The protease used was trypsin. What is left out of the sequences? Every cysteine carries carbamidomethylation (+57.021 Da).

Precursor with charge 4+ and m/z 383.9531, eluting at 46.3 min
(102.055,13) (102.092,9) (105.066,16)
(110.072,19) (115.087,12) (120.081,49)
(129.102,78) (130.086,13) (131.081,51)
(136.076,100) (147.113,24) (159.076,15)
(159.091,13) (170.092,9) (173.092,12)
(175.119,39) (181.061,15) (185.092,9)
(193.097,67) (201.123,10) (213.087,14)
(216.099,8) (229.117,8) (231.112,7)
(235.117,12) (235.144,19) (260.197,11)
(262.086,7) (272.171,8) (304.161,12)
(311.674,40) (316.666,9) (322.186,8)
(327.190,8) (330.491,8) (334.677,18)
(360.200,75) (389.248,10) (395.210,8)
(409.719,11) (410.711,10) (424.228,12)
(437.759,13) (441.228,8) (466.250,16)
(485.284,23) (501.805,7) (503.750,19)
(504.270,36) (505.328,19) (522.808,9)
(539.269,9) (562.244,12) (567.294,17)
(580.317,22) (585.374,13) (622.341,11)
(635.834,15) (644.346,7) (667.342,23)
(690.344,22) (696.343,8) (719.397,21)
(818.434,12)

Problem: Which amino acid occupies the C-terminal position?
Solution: Arginine, i.e. R.

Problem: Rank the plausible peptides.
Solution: {"SASQDLIKKEEER": 0.99}

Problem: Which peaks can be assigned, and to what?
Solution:
imm. E: 102.055
a2: 131.081
b2: 159.076
y1: 175.119
y2: 304.161
y6 2+: 409.719
y8 2+: 522.808
y4: 562.244
y9 2+: 580.317
y10-NH3 2+: 635.834
y10 2+: 644.346
y5: 690.344
y6: 818.434

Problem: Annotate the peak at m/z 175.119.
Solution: m/z 175.119 corresponds to y1, i.e. the last residue (R), charge 1+.

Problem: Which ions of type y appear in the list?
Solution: y1, y2, y4, y5, y6, y8, y9 and y10.

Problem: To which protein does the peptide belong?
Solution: LIM and calponin homology domains-containing protein 1 (Limch1, Q3UH68), residues 377 to 389.

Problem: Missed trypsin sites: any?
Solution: No cut occurred after K8 and K9, so the count is 2.